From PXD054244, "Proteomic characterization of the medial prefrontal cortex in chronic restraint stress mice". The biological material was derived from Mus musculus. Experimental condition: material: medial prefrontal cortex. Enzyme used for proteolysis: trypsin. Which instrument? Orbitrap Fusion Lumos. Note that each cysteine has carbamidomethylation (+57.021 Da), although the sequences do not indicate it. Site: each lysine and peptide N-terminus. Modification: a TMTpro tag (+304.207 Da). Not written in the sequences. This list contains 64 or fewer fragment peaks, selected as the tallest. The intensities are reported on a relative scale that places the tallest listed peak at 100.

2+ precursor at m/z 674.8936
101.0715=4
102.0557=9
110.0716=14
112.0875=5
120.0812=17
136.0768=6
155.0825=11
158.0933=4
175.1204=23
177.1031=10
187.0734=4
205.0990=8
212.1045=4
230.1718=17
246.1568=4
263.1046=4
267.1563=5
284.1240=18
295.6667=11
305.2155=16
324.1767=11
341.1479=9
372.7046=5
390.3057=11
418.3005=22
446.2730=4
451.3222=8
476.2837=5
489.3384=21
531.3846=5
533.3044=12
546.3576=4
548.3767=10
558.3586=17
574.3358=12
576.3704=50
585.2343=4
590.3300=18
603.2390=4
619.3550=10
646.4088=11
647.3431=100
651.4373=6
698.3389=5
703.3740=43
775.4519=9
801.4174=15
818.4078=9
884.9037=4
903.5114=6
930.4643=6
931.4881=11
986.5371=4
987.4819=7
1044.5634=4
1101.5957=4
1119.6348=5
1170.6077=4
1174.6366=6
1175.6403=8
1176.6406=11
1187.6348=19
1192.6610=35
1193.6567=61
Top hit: ILDEQTVAR
Certainty: 99%
PTMs: only the fixed ones
Calculated mass: 1347.7683 Da
Mass error: +3.2 ppm
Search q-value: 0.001
Measured neutral mass: 1347.773 Da
Residues the ladder does not order: T6-V7
Marked peaks: 101.07 (Imm-Q), 102.06 (Imm-E), 112.09 (Imm-R-17), 158.09 (y1-17), 175.12 (y1), 246.16 (y2), 305.22 (whole tag), 390.31 (a1), 418.30 (b1), 446.27 (y4), 531.38 (b2), 574.34 (y5), 646.41 (b3), 703.37 (y6), 775.45 (b4), 818.41 (y7), 903.51 (b5), 931.49 (y8), 986.54 (b6-18)